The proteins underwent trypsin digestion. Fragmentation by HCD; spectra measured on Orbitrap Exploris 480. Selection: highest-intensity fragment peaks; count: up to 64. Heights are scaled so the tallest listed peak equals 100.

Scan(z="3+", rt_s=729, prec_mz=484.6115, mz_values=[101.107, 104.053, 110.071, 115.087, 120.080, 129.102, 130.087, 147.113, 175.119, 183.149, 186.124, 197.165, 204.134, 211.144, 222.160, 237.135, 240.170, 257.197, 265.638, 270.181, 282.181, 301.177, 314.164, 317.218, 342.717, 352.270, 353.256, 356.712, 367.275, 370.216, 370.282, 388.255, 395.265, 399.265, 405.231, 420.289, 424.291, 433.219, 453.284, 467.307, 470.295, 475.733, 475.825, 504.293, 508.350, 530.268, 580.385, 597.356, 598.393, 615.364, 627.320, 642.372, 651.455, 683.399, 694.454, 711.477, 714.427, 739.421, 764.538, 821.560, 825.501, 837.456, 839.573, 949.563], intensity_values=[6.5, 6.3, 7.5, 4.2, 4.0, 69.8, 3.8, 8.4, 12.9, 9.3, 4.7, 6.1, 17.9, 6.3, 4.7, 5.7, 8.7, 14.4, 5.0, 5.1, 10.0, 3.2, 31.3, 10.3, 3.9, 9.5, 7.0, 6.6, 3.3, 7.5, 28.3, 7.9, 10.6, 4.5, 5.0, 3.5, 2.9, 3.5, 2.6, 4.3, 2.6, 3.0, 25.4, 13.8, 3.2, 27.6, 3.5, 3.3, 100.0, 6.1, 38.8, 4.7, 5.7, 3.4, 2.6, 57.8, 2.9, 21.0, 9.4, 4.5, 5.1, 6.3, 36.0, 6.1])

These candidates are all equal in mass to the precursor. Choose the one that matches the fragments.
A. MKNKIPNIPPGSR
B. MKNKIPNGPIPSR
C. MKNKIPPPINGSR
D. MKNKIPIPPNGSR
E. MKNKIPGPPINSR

Choice D (MKNKIPIPPNGSR).

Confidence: 0.99
Ion assignments: 175.119 is y1; 433.219 is y4; 530.268 is y5; 265.638 is y5 2+; 627.320 is y6; 314.164 is y6 2+; 837.456 is y8; 615.364 is b5; 356.712 is b6 2+; 825.501 is b7; 597.356 is b5-H2O; 101.107 is Imm-K; 104.053 is Imm-M